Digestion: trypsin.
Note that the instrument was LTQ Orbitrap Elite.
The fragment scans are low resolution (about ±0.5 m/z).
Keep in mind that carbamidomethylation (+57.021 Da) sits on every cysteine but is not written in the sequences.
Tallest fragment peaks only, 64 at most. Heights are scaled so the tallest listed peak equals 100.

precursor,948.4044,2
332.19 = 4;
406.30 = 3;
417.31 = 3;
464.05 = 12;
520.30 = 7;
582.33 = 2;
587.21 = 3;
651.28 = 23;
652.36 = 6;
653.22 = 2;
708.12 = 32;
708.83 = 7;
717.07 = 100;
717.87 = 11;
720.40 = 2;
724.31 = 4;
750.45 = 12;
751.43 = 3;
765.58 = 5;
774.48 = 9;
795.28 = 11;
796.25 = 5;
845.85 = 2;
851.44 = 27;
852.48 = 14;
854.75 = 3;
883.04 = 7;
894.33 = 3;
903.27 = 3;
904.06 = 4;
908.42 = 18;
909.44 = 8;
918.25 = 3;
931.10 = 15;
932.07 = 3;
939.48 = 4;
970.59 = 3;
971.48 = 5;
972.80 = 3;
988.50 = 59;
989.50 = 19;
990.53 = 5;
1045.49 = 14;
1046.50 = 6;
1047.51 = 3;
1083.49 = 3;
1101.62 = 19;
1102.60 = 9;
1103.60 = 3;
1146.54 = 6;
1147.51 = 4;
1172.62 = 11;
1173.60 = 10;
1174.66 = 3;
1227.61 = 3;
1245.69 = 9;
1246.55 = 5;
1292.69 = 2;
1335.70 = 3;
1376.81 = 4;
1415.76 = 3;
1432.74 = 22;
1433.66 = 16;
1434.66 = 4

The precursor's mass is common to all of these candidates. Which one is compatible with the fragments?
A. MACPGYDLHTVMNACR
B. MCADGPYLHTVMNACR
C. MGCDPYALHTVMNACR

It's C: MGCDPYALHTVMNACR.

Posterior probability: 99%
Fragment assignments: y3 (406.30); b4 (464.05); y4 (520.30); y5 (651.28); y5 M+1 (652.36); y12-18^2 (708.12); y12^2 (717.07); b6 (724.31); y6 (750.45); y6 M+1 (751.43); y13^2 (774.48); b7 (795.28); b7 M+1 (796.25); y7 (851.44); y7 M+1 (852.48); y15^2 (883.04); b8 (908.42); b8 M+1 (909.44); prec-18^2 (939.48); y8-17 (971.48); y8 (988.50); y8 M+1 (989.50); b9 (1045.49); b9 M+1 (1046.50); y9-18 (1083.49); y9 (1101.62); y9 M+1 (1102.60); b10 (1146.54); b10 M+1 (1147.51); y10 (1172.62); y10 M+1 (1173.60); b11-18 (1227.61); b11 (1245.69); b11 M+1 (1246.55); y11 (1335.70); y12-17 (1415.76); y12 (1432.74); y12 M+1 (1433.66)